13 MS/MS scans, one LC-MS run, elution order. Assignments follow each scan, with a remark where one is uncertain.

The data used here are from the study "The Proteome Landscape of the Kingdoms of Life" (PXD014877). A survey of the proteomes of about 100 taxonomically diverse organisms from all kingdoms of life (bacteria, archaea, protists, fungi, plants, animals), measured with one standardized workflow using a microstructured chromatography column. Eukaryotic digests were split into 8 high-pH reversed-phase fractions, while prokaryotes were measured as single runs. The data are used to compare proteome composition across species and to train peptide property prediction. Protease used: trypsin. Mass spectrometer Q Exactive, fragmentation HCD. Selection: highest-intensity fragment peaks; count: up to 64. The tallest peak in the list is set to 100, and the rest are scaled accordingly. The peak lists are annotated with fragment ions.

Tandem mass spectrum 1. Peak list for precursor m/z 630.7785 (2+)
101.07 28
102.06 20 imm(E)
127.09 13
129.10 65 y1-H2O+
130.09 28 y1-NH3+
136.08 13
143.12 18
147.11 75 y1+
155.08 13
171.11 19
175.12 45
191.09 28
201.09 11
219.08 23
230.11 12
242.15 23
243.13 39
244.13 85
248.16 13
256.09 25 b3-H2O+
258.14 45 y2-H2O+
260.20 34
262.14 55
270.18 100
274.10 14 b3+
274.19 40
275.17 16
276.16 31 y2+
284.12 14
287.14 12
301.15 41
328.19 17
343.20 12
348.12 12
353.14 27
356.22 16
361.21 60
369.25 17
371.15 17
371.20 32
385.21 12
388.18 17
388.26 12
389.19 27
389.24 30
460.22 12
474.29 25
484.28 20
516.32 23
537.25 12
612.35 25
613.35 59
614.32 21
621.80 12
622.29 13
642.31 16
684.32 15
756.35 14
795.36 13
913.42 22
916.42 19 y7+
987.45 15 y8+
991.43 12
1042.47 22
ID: DSAATEHLC(cam)Q(deam)K - tentative, 50%
Precursor neutral mass: 1259.542 Da

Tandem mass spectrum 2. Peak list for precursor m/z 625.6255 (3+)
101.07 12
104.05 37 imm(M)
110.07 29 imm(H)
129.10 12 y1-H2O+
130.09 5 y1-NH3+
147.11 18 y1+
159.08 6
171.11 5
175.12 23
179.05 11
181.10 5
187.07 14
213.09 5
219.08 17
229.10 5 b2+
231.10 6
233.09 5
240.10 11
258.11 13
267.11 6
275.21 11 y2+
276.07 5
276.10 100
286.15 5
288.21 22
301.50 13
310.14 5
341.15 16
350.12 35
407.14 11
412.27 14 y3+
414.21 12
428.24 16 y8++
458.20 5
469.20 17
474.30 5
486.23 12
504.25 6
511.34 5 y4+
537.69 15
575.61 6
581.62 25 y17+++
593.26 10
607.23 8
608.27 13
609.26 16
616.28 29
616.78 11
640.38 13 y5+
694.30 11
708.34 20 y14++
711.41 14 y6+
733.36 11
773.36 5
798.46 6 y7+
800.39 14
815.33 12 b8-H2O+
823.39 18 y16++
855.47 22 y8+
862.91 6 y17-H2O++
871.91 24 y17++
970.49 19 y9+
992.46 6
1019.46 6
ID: MPTEGESTADGSAEVHKK selected as M+1 - firm, 99%
Matched intensity: 37% | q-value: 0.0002 | Precursor neutral mass: 1873.855 Da (M+1 peak)

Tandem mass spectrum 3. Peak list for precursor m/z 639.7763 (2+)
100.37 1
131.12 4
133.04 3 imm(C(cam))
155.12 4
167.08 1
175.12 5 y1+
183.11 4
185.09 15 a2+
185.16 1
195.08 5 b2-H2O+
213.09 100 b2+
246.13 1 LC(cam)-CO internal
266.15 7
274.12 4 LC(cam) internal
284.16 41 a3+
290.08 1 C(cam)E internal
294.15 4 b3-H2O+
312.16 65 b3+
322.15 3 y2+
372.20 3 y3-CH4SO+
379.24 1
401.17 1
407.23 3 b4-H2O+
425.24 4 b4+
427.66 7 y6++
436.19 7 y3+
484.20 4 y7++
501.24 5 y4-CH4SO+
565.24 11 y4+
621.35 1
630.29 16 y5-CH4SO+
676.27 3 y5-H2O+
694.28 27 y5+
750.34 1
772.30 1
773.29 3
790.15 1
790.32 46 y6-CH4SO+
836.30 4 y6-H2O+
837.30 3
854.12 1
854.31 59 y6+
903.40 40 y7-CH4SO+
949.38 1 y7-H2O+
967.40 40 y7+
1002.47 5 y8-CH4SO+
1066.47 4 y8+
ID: (+26)-EGVLC(cam)EENM(ox)R - good, 85%
Precursor mass error: +0.0 ppm | Matched intensity: 94% | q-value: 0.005 | Precursor neutral mass: 1277.538 Da

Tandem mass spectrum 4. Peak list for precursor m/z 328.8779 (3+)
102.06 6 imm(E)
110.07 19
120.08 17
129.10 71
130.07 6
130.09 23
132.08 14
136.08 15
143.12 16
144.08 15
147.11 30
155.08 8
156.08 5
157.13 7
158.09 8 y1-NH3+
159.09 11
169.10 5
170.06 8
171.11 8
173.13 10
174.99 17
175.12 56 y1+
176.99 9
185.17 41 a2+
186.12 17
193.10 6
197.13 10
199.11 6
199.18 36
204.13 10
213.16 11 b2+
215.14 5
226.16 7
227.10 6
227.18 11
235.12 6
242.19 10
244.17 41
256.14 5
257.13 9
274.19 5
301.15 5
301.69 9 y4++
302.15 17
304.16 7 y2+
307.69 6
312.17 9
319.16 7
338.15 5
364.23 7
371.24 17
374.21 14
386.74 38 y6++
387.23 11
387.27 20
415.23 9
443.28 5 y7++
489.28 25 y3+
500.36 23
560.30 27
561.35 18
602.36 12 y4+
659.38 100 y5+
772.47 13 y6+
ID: VLLGLK(cam)ER - fair, 75%
Precursor neutral mass: 983.612 Da

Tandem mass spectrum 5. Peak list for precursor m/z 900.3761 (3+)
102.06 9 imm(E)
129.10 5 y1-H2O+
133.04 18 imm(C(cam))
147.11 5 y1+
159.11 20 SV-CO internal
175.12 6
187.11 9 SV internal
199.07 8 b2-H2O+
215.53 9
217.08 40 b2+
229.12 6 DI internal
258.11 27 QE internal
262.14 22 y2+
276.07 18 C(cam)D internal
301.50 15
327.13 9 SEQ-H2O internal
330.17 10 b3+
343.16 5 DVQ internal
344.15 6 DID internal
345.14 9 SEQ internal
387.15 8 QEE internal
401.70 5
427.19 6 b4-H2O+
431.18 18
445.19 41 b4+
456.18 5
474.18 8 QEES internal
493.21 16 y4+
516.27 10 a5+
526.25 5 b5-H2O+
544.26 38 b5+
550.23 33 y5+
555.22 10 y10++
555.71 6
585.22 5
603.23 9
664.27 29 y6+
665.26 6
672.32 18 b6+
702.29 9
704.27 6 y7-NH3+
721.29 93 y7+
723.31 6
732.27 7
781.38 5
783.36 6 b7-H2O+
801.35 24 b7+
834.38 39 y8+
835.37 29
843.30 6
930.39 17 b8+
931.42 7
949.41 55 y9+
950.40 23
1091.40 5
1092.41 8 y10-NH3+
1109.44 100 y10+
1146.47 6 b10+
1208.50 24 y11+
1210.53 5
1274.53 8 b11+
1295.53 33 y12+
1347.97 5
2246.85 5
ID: TDIDVQEESEQESVC(cam)DLGNGC(cam)ADK selected as M+1 - firm, 99%
Matched intensity: 82% | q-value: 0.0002 | Precursor neutral mass: 2698.106 Da (M+1 peak)

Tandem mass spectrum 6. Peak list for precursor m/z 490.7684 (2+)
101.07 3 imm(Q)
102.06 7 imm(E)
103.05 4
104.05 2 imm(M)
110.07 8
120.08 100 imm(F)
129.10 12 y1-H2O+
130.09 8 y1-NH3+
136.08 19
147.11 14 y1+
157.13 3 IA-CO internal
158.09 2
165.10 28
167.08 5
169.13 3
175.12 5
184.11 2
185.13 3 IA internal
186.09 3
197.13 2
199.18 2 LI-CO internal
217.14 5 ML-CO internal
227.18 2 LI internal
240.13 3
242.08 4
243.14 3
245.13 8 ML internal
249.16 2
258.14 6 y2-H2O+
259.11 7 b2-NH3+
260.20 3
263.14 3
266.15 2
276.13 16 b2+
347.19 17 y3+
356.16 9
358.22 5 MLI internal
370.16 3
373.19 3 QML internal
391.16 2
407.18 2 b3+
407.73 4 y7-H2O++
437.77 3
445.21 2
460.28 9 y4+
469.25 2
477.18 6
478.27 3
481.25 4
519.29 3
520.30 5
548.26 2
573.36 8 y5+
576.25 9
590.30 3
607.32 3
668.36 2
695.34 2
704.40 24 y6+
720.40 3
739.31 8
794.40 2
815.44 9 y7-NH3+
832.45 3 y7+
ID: FQMLIAEK selected as M+1 - firm, 99%
Matched intensity: 61% | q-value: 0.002 | Precursor neutral mass: 979.522 Da (M+1 peak)

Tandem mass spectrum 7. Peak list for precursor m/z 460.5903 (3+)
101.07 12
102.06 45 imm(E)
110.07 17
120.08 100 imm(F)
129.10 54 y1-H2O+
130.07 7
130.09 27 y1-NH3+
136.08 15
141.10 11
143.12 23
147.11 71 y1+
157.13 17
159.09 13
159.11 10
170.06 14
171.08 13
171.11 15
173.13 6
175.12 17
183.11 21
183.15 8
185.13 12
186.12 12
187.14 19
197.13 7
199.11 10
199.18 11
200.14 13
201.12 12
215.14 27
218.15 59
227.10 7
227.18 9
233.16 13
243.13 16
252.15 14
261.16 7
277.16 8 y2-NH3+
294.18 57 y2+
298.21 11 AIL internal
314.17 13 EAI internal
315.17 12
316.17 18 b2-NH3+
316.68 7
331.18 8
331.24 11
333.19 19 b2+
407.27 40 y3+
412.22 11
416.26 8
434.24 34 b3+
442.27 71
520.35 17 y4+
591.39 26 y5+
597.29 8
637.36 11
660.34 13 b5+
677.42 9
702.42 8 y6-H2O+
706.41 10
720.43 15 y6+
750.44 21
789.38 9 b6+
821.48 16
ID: FK(cam)TPEEAILFK - fair, 65% / (cam)-FKTPEEAILFK - speculative, 10%
Positional isomers that this scan does not fully resolve.
Precursor neutral mass: 1378.749 Da

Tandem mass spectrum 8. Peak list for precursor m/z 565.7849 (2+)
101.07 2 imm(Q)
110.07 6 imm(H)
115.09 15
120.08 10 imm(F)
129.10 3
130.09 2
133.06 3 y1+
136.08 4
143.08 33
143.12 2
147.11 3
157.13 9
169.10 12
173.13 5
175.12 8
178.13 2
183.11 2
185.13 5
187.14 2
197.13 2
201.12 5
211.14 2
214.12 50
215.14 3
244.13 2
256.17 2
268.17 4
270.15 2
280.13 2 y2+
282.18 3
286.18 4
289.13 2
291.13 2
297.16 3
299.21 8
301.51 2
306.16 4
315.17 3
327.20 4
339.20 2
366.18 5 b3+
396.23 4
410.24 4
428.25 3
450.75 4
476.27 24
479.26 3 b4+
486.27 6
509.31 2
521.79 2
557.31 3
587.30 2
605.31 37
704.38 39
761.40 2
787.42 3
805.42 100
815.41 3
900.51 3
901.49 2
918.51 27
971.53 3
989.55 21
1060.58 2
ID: VHEIPFQFN - speculative, 30%
Precursor neutral mass: 1129.555 Da

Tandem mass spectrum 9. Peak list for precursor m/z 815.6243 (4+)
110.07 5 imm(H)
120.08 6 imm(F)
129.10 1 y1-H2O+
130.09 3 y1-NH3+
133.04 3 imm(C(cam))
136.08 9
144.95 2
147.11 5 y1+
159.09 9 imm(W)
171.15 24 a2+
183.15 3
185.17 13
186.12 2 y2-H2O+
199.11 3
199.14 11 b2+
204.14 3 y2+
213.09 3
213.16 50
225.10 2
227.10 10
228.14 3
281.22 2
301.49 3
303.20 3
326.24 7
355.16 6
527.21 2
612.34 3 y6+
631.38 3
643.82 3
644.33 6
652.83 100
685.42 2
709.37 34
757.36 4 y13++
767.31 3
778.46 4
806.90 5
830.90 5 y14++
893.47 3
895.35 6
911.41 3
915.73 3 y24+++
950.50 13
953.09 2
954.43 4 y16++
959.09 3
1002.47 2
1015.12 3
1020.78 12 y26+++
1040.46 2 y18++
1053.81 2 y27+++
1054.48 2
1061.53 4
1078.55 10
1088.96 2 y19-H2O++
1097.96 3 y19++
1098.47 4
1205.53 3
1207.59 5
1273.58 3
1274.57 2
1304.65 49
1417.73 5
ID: VVWESLHNVDGDSC(cam)FC(cam)DTQFHLSHALGK selected as M+1 - good, 85%
Matched intensity: 22% | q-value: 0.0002 | Precursor neutral mass: 3258.468 Da (M+1 peak)

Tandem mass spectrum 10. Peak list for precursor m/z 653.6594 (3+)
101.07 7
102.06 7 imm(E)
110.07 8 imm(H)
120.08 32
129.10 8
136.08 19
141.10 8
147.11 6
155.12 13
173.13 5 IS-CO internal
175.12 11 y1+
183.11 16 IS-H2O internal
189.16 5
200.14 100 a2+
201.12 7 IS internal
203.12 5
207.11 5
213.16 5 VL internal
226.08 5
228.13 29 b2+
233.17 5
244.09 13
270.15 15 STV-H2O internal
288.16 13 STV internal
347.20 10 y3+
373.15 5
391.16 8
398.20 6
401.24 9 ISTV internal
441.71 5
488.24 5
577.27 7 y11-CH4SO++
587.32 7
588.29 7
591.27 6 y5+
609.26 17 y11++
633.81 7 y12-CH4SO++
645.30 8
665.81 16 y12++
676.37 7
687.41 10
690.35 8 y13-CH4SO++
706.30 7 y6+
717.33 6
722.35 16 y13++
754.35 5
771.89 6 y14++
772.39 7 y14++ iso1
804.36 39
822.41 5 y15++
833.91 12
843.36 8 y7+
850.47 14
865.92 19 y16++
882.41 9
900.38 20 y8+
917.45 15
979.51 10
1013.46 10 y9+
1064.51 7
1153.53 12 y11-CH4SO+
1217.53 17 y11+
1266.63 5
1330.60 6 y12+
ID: NISTVLLGM(ox)LGHDEDATR selected as M+1 - firm, 99%
Matched intensity: 57% | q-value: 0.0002 | Precursor neutral mass: 1957.956 Da (M+1 peak)

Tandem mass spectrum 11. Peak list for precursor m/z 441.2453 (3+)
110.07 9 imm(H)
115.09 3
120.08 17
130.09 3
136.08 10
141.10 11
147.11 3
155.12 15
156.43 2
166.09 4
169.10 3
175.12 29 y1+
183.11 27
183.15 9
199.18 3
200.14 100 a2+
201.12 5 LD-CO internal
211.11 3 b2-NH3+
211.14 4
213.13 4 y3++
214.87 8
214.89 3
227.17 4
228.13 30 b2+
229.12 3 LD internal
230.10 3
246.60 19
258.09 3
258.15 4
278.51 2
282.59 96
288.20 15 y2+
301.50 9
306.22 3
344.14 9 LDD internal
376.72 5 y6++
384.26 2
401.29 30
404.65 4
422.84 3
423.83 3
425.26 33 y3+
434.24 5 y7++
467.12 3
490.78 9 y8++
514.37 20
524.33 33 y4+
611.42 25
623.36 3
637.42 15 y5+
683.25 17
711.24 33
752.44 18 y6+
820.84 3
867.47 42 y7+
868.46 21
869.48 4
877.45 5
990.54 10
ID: NLNLDDIVHIR - firm, 99%
Precursor mass error: -0.7 ppm | Matched intensity: 45% | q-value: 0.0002 | Precursor neutral mass: 1320.714 Da | Cleavage: one end was not made by the enzyme

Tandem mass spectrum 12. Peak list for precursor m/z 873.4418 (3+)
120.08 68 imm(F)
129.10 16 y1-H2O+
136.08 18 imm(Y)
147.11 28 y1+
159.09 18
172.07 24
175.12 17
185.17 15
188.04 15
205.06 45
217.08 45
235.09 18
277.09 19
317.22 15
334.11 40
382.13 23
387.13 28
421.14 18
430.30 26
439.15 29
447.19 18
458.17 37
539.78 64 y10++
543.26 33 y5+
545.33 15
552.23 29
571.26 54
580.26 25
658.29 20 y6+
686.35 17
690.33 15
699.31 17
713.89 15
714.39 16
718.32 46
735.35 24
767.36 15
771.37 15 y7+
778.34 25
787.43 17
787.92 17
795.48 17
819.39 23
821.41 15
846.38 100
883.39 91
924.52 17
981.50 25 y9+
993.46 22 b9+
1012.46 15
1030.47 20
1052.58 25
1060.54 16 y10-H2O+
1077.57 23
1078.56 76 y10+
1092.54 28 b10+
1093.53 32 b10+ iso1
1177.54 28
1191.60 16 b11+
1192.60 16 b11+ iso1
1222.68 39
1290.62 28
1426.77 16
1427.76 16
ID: YPVIFDSNGVVLSM(ox)PPIIN(deam)GDHSK selected as M+2 - tentative, 40%
Precursor neutral mass: 2617.304 Da (M+2 peak)

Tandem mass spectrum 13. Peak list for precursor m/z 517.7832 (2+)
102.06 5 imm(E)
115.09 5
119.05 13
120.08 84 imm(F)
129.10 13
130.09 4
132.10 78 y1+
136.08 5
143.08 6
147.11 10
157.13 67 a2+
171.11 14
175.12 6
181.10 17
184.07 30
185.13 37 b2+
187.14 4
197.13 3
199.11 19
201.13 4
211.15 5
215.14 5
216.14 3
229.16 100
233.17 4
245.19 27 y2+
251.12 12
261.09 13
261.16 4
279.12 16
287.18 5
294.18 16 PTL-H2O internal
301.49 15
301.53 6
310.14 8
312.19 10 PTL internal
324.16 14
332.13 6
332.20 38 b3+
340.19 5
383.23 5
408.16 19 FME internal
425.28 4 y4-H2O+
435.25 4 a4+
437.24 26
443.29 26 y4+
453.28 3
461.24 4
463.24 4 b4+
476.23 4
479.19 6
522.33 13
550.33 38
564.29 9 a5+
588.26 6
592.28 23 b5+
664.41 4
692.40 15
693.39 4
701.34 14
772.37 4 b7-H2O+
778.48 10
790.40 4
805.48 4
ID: ALFMEPTLL - firm, 99%
Precursor mass error: +0.0 ppm | Matched intensity: 46% | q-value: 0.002 | Precursor neutral mass: 1033.552 Da | Cleavage: one end was not made by the enzyme